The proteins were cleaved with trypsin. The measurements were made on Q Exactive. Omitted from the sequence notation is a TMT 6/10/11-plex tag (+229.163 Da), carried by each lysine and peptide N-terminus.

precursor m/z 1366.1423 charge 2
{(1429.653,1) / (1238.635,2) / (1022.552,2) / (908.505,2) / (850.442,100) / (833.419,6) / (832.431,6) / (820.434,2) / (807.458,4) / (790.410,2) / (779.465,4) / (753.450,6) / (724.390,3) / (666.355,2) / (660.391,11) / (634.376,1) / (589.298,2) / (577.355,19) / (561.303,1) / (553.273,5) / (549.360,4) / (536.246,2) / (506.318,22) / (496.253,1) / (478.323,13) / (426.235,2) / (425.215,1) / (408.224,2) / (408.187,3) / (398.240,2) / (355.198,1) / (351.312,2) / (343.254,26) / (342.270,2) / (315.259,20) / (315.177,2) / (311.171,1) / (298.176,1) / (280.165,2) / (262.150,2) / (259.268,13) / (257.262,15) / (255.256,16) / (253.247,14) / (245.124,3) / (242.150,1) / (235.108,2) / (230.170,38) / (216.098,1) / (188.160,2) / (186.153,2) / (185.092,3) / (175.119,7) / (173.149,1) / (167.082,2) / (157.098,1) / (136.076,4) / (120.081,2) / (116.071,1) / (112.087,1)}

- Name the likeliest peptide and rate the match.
  IYAM(ox)FTNTDESTFDPSIGAYSR
P(correct): 99%

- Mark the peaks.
  112.087,Imm-R-NH3
120.081,Imm-F
136.076,Imm-Y
157.098,PS-CO internal
167.082,PS-H2O internal
175.119,y1
185.092,PS internal
216.098,TN internal
230.170,intact tag
235.108,YA internal
242.150,IGA internal
245.124,y2-NH3
262.150,y2
280.165,PSI-H2O internal
298.176,PSI internal
315.259,a1
343.254,b1
355.198,PSIG internal
408.187,y3-NH3
425.215,y3
426.235,PSIGA internal
478.323,a2
496.253,y4
506.318,b2
536.246,y5-NH3
549.360,a3
553.273,y5
577.355,b3
589.298,PSIGAY internal
660.391,b4-CH4SO
666.355,y6
724.390,b4
807.458,b5-CH4SO
832.431,y8-H2O
833.419,y8-NH3
850.442,y8
908.505,b6-CH4SO
1022.552,b7-CH4SO
1429.653,y13

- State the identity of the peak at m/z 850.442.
  Peak at m/z 850.442, assigned y8: the last 8 residues (PSIGAYSR), charge 1+.

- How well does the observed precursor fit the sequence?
  Error in ppm: +0.5 (calculated m/z 1366.1416).